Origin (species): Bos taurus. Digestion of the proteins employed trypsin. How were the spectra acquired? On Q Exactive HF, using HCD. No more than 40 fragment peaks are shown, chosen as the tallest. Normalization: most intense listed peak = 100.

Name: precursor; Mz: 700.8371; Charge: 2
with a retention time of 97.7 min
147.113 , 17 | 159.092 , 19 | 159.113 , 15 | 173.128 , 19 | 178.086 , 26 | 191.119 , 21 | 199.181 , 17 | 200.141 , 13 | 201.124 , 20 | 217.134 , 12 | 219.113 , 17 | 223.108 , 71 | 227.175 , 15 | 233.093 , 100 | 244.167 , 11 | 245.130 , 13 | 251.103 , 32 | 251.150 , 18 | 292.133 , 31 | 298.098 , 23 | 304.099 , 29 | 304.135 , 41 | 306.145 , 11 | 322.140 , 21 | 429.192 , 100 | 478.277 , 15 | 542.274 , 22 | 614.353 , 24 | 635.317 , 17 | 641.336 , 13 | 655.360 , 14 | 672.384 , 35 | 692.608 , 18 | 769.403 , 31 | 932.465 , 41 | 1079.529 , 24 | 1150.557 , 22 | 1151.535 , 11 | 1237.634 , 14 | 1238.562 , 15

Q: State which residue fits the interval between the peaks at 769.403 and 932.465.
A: The spacing comes out at 163.062. That corresponds to tyrosine (Y), residue mass 163.063.

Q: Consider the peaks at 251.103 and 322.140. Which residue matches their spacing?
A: Spacing 71.037 -> alanine (A), residue mass 71.037.

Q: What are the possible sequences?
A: YSAFYNLLHC[Carbamidomethyl]L [0.99]

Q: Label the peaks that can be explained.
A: {"AF-28 internal": 191.119, "LL-28 internal": 199.181, "AF internal": 219.113, "a2": 223.108, "LL internal": 227.175, "b2-18": 233.093, "b2": 251.103, "LH internal": 251.150, "y2": 292.133, "HC[Carbamidomethyl] internal": 298.098, "SAF internal": 306.145, "b3": 322.140, "y3": 429.192, "NLLH internal": 478.277, "y4": 542.274, "y5": 655.360, "y6": 769.403, "y7": 932.465, "y8": 1079.529}

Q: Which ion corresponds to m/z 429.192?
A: The signal at m/z 429.192 is annotated y3: the last 3 residues (HCL), charge 1+.

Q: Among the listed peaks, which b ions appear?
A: b2 and b3.